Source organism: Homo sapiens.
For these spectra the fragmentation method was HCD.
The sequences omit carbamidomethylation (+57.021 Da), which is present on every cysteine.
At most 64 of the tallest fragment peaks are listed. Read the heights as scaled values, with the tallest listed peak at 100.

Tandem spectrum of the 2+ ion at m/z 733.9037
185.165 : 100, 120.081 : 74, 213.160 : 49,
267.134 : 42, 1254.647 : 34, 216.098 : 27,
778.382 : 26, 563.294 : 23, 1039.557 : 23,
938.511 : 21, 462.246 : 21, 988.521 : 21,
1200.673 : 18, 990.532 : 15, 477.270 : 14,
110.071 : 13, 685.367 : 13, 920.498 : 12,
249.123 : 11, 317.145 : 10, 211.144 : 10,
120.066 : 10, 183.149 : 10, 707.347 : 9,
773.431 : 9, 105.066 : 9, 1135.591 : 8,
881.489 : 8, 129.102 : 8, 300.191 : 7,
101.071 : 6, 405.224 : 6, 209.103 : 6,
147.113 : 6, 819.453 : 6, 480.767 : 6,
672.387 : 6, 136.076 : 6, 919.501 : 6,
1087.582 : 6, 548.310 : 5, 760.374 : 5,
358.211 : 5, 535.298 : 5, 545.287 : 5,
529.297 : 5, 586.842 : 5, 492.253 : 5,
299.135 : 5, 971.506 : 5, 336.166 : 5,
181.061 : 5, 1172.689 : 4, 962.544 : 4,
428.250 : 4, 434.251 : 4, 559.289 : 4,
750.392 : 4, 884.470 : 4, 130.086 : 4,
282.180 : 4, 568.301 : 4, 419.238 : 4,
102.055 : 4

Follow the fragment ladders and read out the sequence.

The precursor ion at m/z 733.9037 carries charge 2+, so its neutral mass is 1465.793 Da.

y ions: C-terminus first, starting mass water plus a proton (19.018):
y1 120.066: +101.048 = T
y2 267.134: +147.068 = F
y4 477.270: +210.136 = a mass that would fit L/I + P
y5 548.310: +71.040 = A
y6 685.367: +137.057 = H
y8 881.489: +196.122 = a mass that would fit P + V
y9 938.511: +57.022 = G
y10 1039.557: +101.046 = T
y12 1254.647: +215.090 = a mass that would fit N + T, or Q + S
Final y -> MH+: 212.15 = a mass that would fit L/I + V

From the N-terminus, the b series, with one proton (1.007) as its origin:
b2 213.160: +212.153 = a mass that would fit L/I + V
b3 300.191: +87.031 = S
b4 428.250: +128.059 = Q
b5 529.297: +101.047 = T
b ion 919.501: +390.204 = an open gap
b ion 990.532: +71.031 = A
b ion 1087.582: +97.050 = P
b ion 1200.673: +113.091 = L/I
Difference between MH+ less water and the last b ion: 248.12 = a mass that would fit F + T

So far the sequence reads [212.153]SQTG[196.122]HAPLFT, with masses in place of the unread parts. L is written for L/I.

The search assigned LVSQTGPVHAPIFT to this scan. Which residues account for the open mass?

LV weighs 212.152, for the gap of 212.153.
PV weighs 196.121, for the gap of 196.122.
Peptide mass: 1465.793 Da (calculated).

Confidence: 99%
Fragment matches: 120.066 y1 | 267.134 y2 | 477.270 y4 | 548.310 y5 | 685.367 y6 | 881.489 y8 | 938.511 y9 | 1039.557 y10 | 1254.647 y12 | 213.160 b2 | 300.191 b3 | 428.250 b4 | 529.297 b5 | 919.501 b9 | 990.532 b10 | 1087.582 b11 | 1200.673 b12 | 102.055 y1-H2O | 249.123 y2-H2O | 920.498 y9-H2O | 282.180 b3-H2O | 535.298 b11-H2O 2+ | 185.165 a2 | 962.544 a10 | 183.149 internal PI-CO | 209.103 internal HA | 211.144 internal PI | 216.098 internal SQ | 299.135 internal SQT-H2O | 317.145 internal SQT | 358.211 internal PIF | 405.224 internal PVHA | 419.238 internal HAPI | 101.071 Imm-Q | 110.071 Imm-H | 120.081 Imm-F